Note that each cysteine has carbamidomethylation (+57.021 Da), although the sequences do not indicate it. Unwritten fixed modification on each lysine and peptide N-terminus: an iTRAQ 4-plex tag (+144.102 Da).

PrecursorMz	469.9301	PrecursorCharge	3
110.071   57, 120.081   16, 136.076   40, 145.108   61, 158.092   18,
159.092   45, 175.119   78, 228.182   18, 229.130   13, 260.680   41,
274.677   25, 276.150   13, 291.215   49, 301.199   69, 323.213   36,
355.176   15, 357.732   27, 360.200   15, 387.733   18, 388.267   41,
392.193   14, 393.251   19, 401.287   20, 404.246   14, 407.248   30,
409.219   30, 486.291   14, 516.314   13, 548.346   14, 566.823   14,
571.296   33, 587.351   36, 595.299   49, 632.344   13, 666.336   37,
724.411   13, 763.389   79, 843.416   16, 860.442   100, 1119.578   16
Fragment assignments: y1 +R (175.119) | y3 +YA (409.219) | y4 +W (595.299) | y5 +A (666.336) | y6 +P (763.389) | y7 +P (860.442) | y8++ +K (566.823) | b1 +M (276.150) | b2 +K (548.346) | b2++ (274.677) | b5++ +PPA (407.248) | y1-NH3 (158.092) | y2-NH3 (229.130) | y3-NH3 (392.193) | y7-NH3 (843.416) | PAW internal (355.176) | Y immonium (136.076) | W immonium (159.092) | intact tag (145.108)
Candidate peptides:
#1 MKPPAWYAR - very strong, 99%
Molecular formula: C61[13C]6H102N16[15N]2O13S; Precursor mass error: -3.7 ppm; Backbone bonds with an ion: 7 of 8; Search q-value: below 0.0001; Source protein: Tektin-like protein 1 (Tektl1, Q9D4K7); Precursor neutral mass: 1406.768 Da; Residues whose order the peaks leave open: Y7-A8

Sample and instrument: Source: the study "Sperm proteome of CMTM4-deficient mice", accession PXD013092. This sample is of Mus musculus origin. Conditions of this sample: material: sperm; itraq mix: Cmtm4 knockout and wild type. Cleaved with trypsin. The instrument in this experiment was Q Exactive.